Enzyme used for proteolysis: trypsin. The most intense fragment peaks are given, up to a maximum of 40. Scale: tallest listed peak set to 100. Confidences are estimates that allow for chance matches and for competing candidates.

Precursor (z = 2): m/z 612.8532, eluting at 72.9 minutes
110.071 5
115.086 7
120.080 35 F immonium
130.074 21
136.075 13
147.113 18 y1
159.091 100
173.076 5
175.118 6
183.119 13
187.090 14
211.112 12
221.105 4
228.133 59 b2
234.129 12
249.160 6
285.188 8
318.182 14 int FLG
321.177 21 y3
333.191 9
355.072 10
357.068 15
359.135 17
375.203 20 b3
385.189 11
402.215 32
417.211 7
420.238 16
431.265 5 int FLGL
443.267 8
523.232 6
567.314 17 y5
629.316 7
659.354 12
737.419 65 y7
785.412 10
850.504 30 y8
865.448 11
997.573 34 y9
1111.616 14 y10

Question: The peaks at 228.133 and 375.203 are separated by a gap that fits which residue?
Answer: That is a gap of 147.070, so it matches phenylalanine (F) (residue mass 147.068).

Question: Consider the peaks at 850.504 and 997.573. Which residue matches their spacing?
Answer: Measured gap 147.069 versus residue mass 147.068: a match to phenylalanine (F).

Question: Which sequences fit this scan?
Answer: INFLGLFVSSK 0.99